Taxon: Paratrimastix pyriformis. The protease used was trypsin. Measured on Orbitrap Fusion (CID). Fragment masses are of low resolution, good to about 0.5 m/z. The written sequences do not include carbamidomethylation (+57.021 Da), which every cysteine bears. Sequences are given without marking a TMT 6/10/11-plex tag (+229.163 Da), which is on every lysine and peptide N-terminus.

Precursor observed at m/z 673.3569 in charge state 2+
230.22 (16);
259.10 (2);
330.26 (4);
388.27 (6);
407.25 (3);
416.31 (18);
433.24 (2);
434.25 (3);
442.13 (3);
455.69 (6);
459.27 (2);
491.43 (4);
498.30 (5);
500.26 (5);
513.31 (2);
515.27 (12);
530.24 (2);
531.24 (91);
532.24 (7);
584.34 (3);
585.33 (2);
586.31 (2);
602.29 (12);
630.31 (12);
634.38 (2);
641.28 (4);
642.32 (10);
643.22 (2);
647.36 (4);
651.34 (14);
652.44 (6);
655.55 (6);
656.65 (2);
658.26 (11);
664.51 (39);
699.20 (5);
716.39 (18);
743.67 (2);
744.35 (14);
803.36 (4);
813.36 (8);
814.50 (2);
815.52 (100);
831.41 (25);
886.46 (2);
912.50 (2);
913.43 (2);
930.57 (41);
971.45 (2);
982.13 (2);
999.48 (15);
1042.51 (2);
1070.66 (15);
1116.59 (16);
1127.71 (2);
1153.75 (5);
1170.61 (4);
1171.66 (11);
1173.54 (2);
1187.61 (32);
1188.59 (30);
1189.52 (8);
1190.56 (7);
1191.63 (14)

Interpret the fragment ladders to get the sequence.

The 2+ precursor ion, m/z 673.3569, has neutral mass 1344.699 Da.

The y ions, taken from the C-terminus, build up from water plus a proton (19.018):
y 515.27: +496.25 = residues not identified by this step
y 602.29: +87.02 = S
y 716.39: +114.10 = N
y 815.52: +99.13 = V
y 930.57: +115.05 = D
Whole peptide (MH+) minus the last y ion: 415.14 = W with the terminal +229.16

b series read N-terminus first; origin at a proton (1.007):
b1 416.31: +415.30 = W with the terminal +229.16
b2 531.24: +114.93 = D
b3 630.31: +99.07 = V
b4 744.35: +114.04 = N
b5 831.41: +87.06 = S
b7 999.48: +168.07 = a gap (could be A + P, in either order)
b8 1070.66: +71.18 = A
b9 1171.66: +101.00 = T
(MH+ - H2O) less the final b ion: 156.04 = R

Partial sequence: WDVNS[168.07 Da]ATR.

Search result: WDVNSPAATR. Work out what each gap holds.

168.07 = PA (calculated 168.090)
Peptide mass: 1344.699 Da (calculated).

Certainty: firm, 99%
Annotated peaks: 259.10 y2-17, 330.26 y3-17, 388.27 a1, 416.31 b1, 498.30 y5-17, 513.31 b2-18, 515.27 y5, 531.24 b2, 532.24 b2 iso1, 584.34 y6-18, 602.29 y6, 630.31 b3, 664.51 precursor-18(2+), 716.39 y7, 744.35 b4, 813.36 b5-18, 815.52 y8, 831.41 b5, 912.50 y9-18, 913.43 y9-17, 930.57 y9, 999.48 b7, 1070.66 b8, 1171.66 b9